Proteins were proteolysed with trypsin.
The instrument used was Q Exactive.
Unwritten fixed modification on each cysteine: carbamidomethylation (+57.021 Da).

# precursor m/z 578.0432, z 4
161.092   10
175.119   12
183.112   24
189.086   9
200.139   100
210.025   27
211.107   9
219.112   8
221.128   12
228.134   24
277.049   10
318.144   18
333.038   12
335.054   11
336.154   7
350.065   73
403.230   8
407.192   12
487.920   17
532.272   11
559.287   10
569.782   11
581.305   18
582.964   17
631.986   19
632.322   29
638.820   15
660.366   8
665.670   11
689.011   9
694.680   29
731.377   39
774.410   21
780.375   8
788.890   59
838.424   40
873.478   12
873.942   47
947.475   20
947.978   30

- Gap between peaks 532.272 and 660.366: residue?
  The gap amounts to 128.094; the matching residue is lysine (K) at residue mass 128.095.

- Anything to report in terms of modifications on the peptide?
  No modifications to list.

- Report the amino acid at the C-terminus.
  The residue is arginine (R).

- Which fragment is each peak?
  internal ST-CO 161.09
y_1 175.12
internal ST 189.09
a_2 200.14
b_2-NH3 211.11
internal FA 219.11
b_2 228.13
internal STF-H2O 318.14
internal STF 336.15
y_3 403.23
internal STFA 407.19
y_12^3+ 487.92
y_4 532.27
y_14^3+ 559.29
y_9^2+ 581.31
y_15^3+ 582.96
y_16^3+ 631.99
y_16^3+ isotope 632.32
y_10^2+ 638.82
y_5 660.37
y_17^3+ 665.67
y_18^3+ 694.68
y_12^2+ 731.38
y_6 774.41
y_13-NH3^2+ 780.38
y_13^2+ 788.89
y_14^2+ 838.42
y_7 873.48
y_15^2+ 873.94
y_16^2+ 947.48
y_16^2+ isotope 947.98

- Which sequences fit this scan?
  NLSTFAVDGKDCKVNKEVER (secure)

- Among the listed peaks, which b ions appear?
  b2.

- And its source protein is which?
  Glutamine amidotransferase-like class 1 domain-containing protein 3, mitochondrial (GATD3, P0DPI2, Homo sapiens), residues 142 to 161; number of other genes with the same peptide: 1.

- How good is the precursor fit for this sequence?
  The theoretical m/z is 578.0443, which gives an error of -1.9 ppm.